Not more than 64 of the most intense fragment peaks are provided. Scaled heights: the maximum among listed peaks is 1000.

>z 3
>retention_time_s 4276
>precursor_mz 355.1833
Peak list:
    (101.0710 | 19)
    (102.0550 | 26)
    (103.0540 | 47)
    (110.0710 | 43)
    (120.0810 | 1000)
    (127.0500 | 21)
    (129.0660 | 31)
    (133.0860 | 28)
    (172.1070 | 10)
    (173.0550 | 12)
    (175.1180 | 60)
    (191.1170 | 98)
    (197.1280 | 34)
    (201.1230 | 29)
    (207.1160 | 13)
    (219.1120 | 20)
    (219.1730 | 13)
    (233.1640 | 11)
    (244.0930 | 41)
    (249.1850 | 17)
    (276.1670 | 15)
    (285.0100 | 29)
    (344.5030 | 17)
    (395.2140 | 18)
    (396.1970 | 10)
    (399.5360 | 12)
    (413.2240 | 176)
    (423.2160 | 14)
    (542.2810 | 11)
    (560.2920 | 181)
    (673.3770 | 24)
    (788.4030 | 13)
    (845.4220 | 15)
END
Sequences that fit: {"FAGDLFHTR": "99%"}
Chemical formula: C49H70N14O13
Matched intensity: 86%
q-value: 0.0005
Matched peaks: 120.08 = immonium F, 560.29 = y4, 413.22 = y3, 191.12 = a2, 175.12 = y1, 110.07 = immonium H, 244.09 = int. AGD, 129.07 = int. AG, 673.38 = y5, 219.11 = b2, 101.07 = int. AG-CO, 395.21 = y3-H2O, 845.42 = y7, 276.17 = y2, 423.22 = y7 2+, 207.12 = y3 2+, 788.40 = y6, 173.06 = int. GD, 542.28 = y4-H2O, 396.20 = y3-NH3

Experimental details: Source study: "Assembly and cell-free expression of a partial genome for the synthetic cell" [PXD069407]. Cleaved with trypsin. Instrument = Q Exactive.